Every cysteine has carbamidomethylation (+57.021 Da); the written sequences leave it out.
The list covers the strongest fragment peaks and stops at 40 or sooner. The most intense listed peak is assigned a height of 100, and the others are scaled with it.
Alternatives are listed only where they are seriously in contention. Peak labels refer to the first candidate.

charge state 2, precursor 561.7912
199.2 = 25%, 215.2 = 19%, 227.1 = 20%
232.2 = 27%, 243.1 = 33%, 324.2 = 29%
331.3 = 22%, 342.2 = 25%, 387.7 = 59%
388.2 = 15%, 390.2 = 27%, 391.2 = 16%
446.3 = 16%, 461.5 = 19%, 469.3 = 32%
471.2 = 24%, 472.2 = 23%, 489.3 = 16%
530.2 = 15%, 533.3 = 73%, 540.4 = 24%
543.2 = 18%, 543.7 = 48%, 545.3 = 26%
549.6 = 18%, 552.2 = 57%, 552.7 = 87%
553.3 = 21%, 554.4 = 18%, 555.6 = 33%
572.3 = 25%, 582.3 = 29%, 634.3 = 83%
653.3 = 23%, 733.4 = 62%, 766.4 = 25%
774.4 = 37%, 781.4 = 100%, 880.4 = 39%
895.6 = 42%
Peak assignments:
m/z 232.2: y2 +GR
m/z 331.3: y3 +V
m/z 446.3: y4 +D
m/z 533.3: y5 +S
m/z 634.3: y6 +T
m/z 781.4: y7 +F
m/z 880.4: y8 +V
m/z 243.1: b2 +EL
m/z 342.2: b3 +V
m/z 489.3: b4 +F
m/z 324.2: b3-18
m/z 572.3: b5-18
m/z 774.4: b7-18
m/z 215.2: a2
m/z 552.7: precursor-18^2
Top candidate: ELVFTSDVGR 0.99
PTMs: none | Chemical formula: C49H79N13O17 | Theoretical neutral mass: 1121.5717 Da | Precursor error: -3.4 ppm | Matched intensity: 47% | Measured neutral mass: 1121.568 Da | Order not fixed by the main ion series: E1-L2, G9-R10

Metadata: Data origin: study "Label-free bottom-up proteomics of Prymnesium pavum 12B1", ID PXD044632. The sample derives from Prymnesium parvum. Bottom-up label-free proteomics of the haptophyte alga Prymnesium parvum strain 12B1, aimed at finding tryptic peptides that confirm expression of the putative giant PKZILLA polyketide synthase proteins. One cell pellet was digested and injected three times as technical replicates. Conditions of this sample: strain: 12B1; material: lyophilized cell pellet; extract: tryptic peptides (urea/SDS lysate). Digestion protease: trypsin. Spectra were recorded on Orbitrap Fusion using CID fragmentation. Low-resolution MS/MS; allow 0.5 m/z on fragment masses.